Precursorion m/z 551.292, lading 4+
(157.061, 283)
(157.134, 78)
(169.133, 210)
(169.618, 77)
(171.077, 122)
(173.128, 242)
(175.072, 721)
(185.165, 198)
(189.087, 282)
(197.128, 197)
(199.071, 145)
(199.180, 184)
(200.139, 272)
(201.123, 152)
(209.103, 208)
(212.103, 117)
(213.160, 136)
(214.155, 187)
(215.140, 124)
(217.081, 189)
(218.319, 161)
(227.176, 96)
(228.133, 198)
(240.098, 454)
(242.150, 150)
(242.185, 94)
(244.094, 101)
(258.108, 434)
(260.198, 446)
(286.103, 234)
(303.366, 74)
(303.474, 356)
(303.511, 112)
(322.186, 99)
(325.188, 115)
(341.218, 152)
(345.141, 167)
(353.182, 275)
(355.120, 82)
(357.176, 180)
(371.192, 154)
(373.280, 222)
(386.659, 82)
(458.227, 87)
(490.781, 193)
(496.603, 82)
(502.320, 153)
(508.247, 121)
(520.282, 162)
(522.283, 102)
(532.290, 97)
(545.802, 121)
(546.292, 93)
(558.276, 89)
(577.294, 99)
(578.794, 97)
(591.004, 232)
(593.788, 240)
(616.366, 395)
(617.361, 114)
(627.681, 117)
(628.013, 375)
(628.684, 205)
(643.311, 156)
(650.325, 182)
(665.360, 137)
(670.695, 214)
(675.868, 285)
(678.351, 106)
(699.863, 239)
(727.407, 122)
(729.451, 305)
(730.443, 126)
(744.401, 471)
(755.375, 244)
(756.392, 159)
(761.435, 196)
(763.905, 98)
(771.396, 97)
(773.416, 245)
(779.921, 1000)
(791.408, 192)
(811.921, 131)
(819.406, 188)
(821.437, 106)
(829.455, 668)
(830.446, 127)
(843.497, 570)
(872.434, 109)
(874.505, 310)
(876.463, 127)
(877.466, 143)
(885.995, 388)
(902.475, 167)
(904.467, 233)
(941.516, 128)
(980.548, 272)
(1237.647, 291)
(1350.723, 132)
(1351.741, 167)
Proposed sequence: SSEQLVAHLEQHNINELLK
Confidence: secure, 99%
Theoretical neutral mass: 2201.1440 Da; Protein: GTPase-GDP dissociation stimulator vimar (vimar, A1Z6S7); Organism: Drosophila melanogaster; Stretches of unproven order: E3-Q4, E10-Q11, L18-K19
Annotated peaks: 157.061 (b2-H2O+) | 175.072 (b2+) | 242.185 (y2-H2O+) | 260.198 (y2+) | 286.103 (b3-H2O+) | 322.186 (int. AHL) | 341.218 (int. QLV) | 345.141 (int. SEQ) | 353.182 (int. EQL-H2O) | 357.176 (int. INE) | 371.192 (int. EQL) | 373.280 (y3+) | 458.227 (int. SEQL) | 490.781 (y8++) | 496.603 (y12+++) | 502.320 (y4+) | 520.282 (y13+++) | 545.802 (y9-H2O++) | 546.292 (y9-NH3++) | 591.004 (y15+++) | 616.366 (y5+) | 675.868 (y11++) | 729.451 (y6+) | 744.401 (y12++) | 771.396 (y13-NH3++) | 779.921 (y13++) | 829.455 (y14++) | 843.497 (y7+) | 885.995 (y15++) | 941.516 (y16-NH3++) | 980.548 (y8+) | 1237.647 (y10+) | 1350.723 (y11+)

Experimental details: Sample origin: Drosophila melanogaster. Sample conditions: material: cultured cells; medium: Schneider's Drosophila medium; time: 48 h. Protease used: trypsin. Precursors were fragmented using HCD; instrument: Q Exactive HF.